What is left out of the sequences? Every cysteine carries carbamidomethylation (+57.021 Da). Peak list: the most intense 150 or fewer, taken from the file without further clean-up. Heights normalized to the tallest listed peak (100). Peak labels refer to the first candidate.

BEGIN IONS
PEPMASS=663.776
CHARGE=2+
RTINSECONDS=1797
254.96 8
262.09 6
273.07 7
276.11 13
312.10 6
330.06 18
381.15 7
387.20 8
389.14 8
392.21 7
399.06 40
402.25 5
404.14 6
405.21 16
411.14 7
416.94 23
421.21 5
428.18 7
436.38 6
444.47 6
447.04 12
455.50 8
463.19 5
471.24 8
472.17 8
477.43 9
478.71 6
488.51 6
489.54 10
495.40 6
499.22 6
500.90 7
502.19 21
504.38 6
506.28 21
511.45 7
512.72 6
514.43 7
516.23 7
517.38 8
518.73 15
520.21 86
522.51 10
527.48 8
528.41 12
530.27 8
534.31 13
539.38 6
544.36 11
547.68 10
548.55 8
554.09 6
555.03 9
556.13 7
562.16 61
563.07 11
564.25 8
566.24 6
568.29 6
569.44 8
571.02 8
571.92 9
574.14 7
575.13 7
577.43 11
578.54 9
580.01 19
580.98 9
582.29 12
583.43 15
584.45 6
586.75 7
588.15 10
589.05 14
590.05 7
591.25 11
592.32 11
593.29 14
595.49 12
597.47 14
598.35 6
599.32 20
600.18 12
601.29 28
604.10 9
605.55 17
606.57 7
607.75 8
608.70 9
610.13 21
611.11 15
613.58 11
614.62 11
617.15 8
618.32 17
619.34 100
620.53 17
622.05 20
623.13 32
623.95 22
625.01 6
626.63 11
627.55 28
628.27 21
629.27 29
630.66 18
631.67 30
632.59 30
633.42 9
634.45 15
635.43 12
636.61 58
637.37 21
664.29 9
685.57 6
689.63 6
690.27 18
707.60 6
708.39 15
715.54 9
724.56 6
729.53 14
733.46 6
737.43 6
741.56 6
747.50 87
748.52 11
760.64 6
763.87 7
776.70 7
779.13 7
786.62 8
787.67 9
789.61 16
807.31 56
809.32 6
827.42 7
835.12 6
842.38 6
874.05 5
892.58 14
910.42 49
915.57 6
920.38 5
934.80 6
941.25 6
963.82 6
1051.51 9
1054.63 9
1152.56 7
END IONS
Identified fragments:
y2+ +TR: 276.11
y3+ +E: 405.21
y4+ +D: 520.21
y5+ +V: 619.34
y6+ +Q: 747.50
y7+ +Y: 910.42
b2+ +(fo)-DE: 273.07
b3+ +G: 330.06
b7+: 807.31
b10+ +DET: 1152.56
y3-H2O+: 387.20
y4-H2O+: 502.19
y5-H2O+: 601.29
b2-H2O+: 254.96
b3-H2O+: 312.10
b4-H2O+: 399.06
b5-H2O+: 562.16
b6-H2O+: 690.27
a4+: 389.14
b5-H2O+ isotope: 563.07
y5+ isotope: 620.53
y6+ isotope: 748.52
ID: (fo)-DEGSYQVDETR - fairly high
Modifications: formylation on the N-terminus | Calculated monoisotopic mass: 1325.5372 Da | Backbone bonds with an ion: 9 of 10 | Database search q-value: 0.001 | Observed mass: 1325.537 Da | Order taken from the database: D1-E2

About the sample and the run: Species in the dataset: Mus musculus and Rattus norvegicus. Experimental condition: material: brain membrane fraction; treatment: affinity purification with anti-NRX1-3; method: Orbitrap Elite, CID top10. Proteins were cut into peptides with trypsin. Spectra were acquired by CID fragmentation. Fragments were measured at unit resolution, so match them within 0.5 m/z.